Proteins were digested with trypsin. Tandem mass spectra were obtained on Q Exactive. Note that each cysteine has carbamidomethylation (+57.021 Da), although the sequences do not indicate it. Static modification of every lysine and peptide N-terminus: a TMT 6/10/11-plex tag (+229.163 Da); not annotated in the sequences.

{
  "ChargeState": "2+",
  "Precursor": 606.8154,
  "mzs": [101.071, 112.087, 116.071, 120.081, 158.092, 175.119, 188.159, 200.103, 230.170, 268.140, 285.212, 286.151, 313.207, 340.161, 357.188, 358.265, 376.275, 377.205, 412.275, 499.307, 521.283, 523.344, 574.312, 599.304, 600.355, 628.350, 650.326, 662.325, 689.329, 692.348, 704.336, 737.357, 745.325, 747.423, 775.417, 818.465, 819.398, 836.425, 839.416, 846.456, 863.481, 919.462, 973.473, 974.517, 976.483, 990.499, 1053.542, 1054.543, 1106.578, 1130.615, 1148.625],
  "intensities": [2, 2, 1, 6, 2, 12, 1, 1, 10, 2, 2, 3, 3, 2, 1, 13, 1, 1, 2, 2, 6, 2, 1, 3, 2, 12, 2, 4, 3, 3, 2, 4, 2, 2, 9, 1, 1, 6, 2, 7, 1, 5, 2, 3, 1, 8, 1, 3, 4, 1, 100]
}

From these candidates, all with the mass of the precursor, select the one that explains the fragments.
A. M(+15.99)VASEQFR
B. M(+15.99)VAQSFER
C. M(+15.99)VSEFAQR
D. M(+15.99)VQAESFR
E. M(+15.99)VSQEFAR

Option C, M(+15.99)VSEFAQR.

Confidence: very high, 99%
Annotated peaks: 175.119 (y1); 521.283 (y4); 650.326 (y5); 737.357 (y6); 836.425 (y7); 377.205 (b1); 692.348 (b4); 839.416 (b5); 158.092 (y1-NH3); 286.151 (y2-NH3); 357.188 (y3-NH3); 819.398 (y7-NH3); 412.275 (b2-CH4SO); 499.307 (b3-CH4SO); 628.350 (b4-CH4SO); 775.417 (b5-CH4SO); 846.456 (b6-CH4SO); 974.517 (b7-CH4SO); 101.071 (Q immonium); 112.087 (R-NH3 immonium); 120.081 (F immonium); 230.170 (tag ion)